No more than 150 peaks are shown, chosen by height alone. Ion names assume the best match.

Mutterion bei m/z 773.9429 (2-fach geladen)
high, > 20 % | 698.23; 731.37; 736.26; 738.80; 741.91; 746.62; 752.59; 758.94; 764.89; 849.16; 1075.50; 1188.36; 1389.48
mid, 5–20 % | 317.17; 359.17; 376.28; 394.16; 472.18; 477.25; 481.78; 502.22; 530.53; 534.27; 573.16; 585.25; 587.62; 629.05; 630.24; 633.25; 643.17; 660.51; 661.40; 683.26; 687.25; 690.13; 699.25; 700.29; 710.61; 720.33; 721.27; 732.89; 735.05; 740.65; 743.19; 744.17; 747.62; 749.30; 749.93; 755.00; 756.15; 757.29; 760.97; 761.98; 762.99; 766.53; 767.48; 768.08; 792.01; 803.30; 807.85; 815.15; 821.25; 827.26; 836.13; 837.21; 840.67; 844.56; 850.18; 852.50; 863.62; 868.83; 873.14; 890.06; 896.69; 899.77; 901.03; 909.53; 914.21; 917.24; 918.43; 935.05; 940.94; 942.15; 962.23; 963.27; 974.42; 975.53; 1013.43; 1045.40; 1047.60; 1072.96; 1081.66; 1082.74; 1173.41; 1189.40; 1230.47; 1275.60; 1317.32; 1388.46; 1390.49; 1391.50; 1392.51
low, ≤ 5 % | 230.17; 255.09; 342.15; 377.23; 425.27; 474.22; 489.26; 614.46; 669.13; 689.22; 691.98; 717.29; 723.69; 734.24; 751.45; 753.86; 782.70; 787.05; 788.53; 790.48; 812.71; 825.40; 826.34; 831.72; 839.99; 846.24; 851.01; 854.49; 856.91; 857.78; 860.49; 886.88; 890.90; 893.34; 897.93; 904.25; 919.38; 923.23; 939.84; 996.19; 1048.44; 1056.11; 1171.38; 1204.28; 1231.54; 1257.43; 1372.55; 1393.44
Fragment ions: y4 (472.18); y5 (585.25); y6 (698.23); y7 (827.26); y8 (974.42); y9 (1045.40); y10 (1173.41); y11 (1230.47); b3 (502.22); b4 (573.16); b5 (720.33); b6 (849.16); b7 (962.23); b8 (1075.50); b9 (1188.36); b10 (1275.60); b11 (1372.55); b9-NH3 (1171.38); b10-H2O (1257.43); parent-H2O^2+ (764.89); y6 isotope (699.25); b5 isotope (721.27); b6 isotope (850.18); b7 isotope (963.27); y8 isotope (975.53); b9 isotope (1189.40); y11 isotope (1231.54)
Likeliest peptide: (+229.16)-SGQAFELILSPR, probability 0.99
Mods: a TMT 6/10/11-plex tag on the N-terminus; Calculated monoisotopic mass: 1545.8718 Da; Precursor mass error: -0.3 ppm; Bond coverage: 11 of 11; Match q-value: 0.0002; Organism: Mus musculus; Precursor neutral mass: 1545.871 Da

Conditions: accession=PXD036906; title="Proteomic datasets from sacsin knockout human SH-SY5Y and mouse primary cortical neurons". The specimen is from Mus musculus. Proteolytic enzyme: trypsin. Fragmentation was done with CID. Fragment masses are of low resolution, good to about 0.5 m/z.